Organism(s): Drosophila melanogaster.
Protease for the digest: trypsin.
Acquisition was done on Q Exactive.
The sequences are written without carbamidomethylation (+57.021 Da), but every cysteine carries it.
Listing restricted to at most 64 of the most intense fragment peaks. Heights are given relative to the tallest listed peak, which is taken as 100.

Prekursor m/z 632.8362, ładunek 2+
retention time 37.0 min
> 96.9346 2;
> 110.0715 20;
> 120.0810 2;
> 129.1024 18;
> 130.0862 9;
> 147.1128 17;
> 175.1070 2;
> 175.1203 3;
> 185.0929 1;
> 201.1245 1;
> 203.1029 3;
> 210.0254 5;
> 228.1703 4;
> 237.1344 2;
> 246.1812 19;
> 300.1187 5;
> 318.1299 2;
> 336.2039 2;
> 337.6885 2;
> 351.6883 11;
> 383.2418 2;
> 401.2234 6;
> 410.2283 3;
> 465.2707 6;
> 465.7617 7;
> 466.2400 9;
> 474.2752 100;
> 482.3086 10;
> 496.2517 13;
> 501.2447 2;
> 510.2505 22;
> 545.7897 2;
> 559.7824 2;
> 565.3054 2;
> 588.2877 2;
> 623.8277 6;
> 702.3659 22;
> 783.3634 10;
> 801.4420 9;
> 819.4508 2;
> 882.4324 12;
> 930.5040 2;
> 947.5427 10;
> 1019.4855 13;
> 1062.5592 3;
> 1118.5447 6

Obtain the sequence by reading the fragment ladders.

Since the precursor at m/z 632.8362 has charge 2+, its neutral mass is 1263.658 Da.

y series, read from the C-terminus, starting from water plus a proton (19.018):
y1 147.1128: +128.0950 = K
y2 246.1812: +99.0684 = V
y3 383.2418: +137.0606 = H
y4 482.3086: +99.0668 = V
y? 947.5427: +465.2341 = a gap that this step does not resolve
Step from the last y ion to MH+: 317.12 = a gap consistent with M + W

b-ion ladder, read starting at the N-terminus, from a single proton (1.007):
b2 203.1029: +202.0956 = a gap consistent with A + M, or T + T
b3 318.1299: +115.0270 = D
b? 783.3634: +465.2335 = a gap that this step does not resolve
b? 882.4324: +99.0690 = V
b? 1019.4855: +137.0531 = H
MH+ less water exceeds the last b ion by 227.17, corresponding to a gap consistent with K + V

What the steps support is [gap 202.0956]D[gap 465.2335]VHVK; they leave the rest open.

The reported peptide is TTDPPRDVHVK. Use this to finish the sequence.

TT weighs 202.095, for the gap of 202.0956.
PPRD weighs 465.234, for the gap of 465.2335.
Whole peptide: calculated 1263.657 Da, measured 1263.658.

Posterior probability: 0.99
Fragment annotation: y1 at 147.11 | y2 at 246.18 | y3 at 383.24 | y4 at 482.31 | y8 at 947.54 | y8^2 at 474.28 | b2 at 203.10 | b3 at 318.13 | b7 at 783.36 | b8 at 882.43 | b9 at 1019.49 | b9^2 at 510.25 | b10^2 at 559.78 | y1-H2O at 129.10 | y1-NH3 at 130.09 | y2-H2O at 228.17 | y8-H2O^2 at 465.27 | y8-NH3^2 at 465.76 | b2-H2O at 185.09 | b3-H2O at 300.12 | b9-H2O^2 at 501.24 | a2 at 175.11 | prec-H2O^2 at 623.83 | int VH at 237.13 | int VHV at 336.20 | int DPPR at 466.24 | int PPRDV at 565.31 | int PPRDVH at 702.37 | immonium H at 110.07